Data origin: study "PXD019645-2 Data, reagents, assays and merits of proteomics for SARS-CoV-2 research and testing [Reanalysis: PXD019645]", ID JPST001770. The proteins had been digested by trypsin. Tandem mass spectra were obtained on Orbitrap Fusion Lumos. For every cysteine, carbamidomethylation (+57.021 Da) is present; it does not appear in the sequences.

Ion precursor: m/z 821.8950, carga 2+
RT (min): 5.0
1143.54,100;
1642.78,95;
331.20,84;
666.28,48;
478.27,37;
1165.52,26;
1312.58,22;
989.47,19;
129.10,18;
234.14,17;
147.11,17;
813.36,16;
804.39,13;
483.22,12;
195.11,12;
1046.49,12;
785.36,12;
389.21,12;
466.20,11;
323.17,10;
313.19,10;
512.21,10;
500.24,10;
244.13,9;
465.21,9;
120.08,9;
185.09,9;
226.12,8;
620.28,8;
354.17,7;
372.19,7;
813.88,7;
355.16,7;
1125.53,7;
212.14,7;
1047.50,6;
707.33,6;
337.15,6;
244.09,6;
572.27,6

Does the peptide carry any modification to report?
Nope.

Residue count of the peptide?
The peptide is 17 residues long.

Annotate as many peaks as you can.
F immonium: 120.08
y1-H2O+: 129.10
y1+: 147.11
int. PS: 185.09
b2-H2O+: 226.12
y2+: 234.14
int. DQ: 244.09
b2+: 244.13
y3-H2O+: 313.19
int. PGPA: 323.17
y3+: 331.20
b3-H2O+: 354.17
b3-NH3+: 355.16
b3+: 372.19
y4+: 478.27
b4-NH3+: 483.22
b4+: 500.24
y13++: 572.27
y7+: 707.33
b8-H2O+: 804.39
y11+: 989.47
y12+: 1046.49
y13-H2O+: 1125.53
y13+: 1143.54
b13+: 1165.52
b14+: 1312.58
parent+: 1642.78

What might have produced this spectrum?
KDQQPGPAGGGGDFPSK
Match confidence: 0.99
Alternatives: nothing close